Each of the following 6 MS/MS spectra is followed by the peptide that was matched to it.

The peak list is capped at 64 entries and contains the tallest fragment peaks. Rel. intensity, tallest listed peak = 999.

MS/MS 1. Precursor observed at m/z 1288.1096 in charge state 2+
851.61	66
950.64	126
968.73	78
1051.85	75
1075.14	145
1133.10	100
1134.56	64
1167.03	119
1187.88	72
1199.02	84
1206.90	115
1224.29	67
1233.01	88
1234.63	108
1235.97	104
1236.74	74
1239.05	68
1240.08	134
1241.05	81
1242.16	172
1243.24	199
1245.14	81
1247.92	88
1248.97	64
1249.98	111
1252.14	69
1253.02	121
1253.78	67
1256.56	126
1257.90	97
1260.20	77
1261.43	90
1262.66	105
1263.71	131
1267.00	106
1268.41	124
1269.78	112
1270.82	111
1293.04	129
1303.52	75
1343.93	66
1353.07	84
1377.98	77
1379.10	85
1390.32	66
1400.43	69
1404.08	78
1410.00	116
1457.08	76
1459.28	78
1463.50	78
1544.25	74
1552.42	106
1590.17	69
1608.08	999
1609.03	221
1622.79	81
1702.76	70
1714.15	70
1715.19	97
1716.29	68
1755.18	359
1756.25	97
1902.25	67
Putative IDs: {"YYFVTFFPTGGTEQEVTSM(ox)INK": 0.90}
Formula: C119H171N25O37S; Protein: Glycoside hydrolase family 71 protein (SELMODRAFT_73523, D8QMT1)
Interpreted peaks: 1608.08 = y15, 1755.18 = y16, 1609.03 = y15 M+1, 950.64 = b7-H2O, 1167.03 = b9, 1410.00 = y13, 1206.90 = y21 2+ or b10-NH3, 1756.25 = y16 M+1, 1353.07 = y12, 968.73 = b7, 1051.85 = y19 2+, 1590.17 = y15-H2O, 1902.25 = y17

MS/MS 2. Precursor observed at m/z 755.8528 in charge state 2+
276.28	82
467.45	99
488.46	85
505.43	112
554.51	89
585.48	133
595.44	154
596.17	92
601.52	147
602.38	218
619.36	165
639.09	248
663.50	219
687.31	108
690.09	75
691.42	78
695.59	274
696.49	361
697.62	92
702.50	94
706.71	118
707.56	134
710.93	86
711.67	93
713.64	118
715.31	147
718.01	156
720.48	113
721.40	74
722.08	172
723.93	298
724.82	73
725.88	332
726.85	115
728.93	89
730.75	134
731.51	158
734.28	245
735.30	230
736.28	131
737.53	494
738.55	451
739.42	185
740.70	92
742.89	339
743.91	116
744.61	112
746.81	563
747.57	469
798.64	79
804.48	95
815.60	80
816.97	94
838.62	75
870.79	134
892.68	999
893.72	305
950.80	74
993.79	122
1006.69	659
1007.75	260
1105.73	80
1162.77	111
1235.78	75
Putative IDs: {"YANGVNPVTGM(ox)DTR": 0.99}
Formula: C62H99N19O23S
Interpreted peaks: 892.68 = y8, 1006.69 = y9, 746.81 = precursor-H2O 2+, 696.49 = y6, 893.72 = y8 M+1, 1007.75 = y9 M+1, 639.09 = y12 2+, 602.38 = b6-NH3, 619.36 = b6, 595.44 = y5, 601.52 = b6-H2O, 505.43 = b5, 1162.77 = y11, 697.62 = y6 M+1, 488.46 = b5-NH3, 276.28 = y2, 1105.73 = y10, 815.60 = b8, 798.64 = b8-NH3, 1235.78 = b12

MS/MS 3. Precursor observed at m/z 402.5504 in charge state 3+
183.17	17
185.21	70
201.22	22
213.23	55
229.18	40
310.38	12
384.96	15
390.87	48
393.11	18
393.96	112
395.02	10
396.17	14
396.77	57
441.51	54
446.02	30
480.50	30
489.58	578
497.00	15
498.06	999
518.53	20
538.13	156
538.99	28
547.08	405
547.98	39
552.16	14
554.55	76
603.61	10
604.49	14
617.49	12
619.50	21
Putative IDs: {"LDSSALTGEGKK": 0.90}
Formula: C50H88N14O20
Interpreted peaks: 489.58 = y10 2+, 547.08 = y11 2+, 538.13 = y11-H2O 2+, 396.77 = precursor-H2O 3+, 229.18 = b2, 446.02 = y9 2+, 480.50 = y10-H2O 2+, 201.22 = a2, 619.50 = y6

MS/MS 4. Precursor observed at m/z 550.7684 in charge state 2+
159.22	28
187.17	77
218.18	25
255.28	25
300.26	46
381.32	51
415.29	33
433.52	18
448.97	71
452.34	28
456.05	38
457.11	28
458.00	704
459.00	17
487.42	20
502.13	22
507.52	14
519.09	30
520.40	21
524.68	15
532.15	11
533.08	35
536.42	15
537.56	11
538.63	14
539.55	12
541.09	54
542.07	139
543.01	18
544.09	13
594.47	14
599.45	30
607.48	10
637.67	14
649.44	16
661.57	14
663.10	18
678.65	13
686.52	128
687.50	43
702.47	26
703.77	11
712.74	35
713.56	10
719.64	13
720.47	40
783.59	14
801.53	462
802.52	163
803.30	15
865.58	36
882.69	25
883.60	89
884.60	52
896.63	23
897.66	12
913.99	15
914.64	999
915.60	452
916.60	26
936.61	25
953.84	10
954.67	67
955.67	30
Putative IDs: {"SVIDSM(ox)AYAK": 0.99}
Formula: C47H77N11O17S
Interpreted peaks: 914.64 = y8, 458.00 = y8 2+, 801.53 = y7, 915.60 = y8 M+1, 802.52 = y7 M+1, 542.07 = precursor-H2O 2+, 686.52 = y6, 883.60 = b8, 187.17 = b2, 954.67 = b9, 884.60 = b8 M+1, 381.32 = y3, 687.50 = y6 M+1, 720.47 = b7, 865.58 = b8-H2O, 415.29 = b4, 599.45 = y5, 955.67 = b9 M+1, 159.22 = a2, 452.34 = y4, 702.47 = b7-H2O, 936.61 = b9-H2O, 218.18 = y2, 896.63 = y8-H2O, 897.66 = y8-H2O M+1

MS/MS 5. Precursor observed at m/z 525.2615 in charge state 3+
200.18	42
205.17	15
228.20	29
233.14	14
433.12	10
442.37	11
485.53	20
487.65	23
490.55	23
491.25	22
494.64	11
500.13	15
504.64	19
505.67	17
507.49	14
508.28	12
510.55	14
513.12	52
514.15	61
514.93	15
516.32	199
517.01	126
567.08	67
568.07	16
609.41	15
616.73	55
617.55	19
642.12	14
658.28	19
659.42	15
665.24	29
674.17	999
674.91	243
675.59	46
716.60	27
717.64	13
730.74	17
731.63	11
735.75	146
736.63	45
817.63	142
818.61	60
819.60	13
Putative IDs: {"NIDVYTSSFRPM(ox)K": 0.90}
Formula: C69H108N18O22S
Interpreted peaks: 674.17 = y11 2+, 567.08 = y9 2+, 514.15 = b9 2+, 200.18 = a2, 228.20 = b2, 485.53 = y8 2+

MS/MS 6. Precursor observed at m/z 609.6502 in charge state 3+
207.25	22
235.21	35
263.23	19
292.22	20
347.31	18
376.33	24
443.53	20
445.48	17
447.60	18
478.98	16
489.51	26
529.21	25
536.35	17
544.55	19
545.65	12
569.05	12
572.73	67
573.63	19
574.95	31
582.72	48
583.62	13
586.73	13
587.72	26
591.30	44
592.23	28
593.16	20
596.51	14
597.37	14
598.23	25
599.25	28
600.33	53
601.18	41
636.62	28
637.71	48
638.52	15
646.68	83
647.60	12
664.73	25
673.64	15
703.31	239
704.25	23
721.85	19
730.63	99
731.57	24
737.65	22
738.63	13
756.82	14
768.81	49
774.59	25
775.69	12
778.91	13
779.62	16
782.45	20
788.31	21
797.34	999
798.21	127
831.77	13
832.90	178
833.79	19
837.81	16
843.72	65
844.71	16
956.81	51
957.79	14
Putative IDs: {"YAGMLQYDGELKLPTK": 0.99}
Formula: C83H131N19O25S
Interpreted peaks: 797.34 = y14 2+, 703.31 = y12 2+, 832.90 = y15 2+, 646.68 = y11 2+, 235.21 = b2, 207.25 = a2

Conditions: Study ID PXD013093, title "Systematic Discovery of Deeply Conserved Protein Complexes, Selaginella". This one is from Selaginella moellendorffii. Co-fractionation mass spectrometry of a native protein extract from the spike moss Selaginella moellendorffii to discover conserved protein complexes. One extract from green tissue was separated by size exclusion chromatography and by a triple-column ion exchange series, and each fraction was analysed by LC-MS/MS. The digestion used trypsin. Acquisition instrument: Orbitrap Fusion Lumos. Fragments were measured at unit resolution, so match them within 0.5 m/z.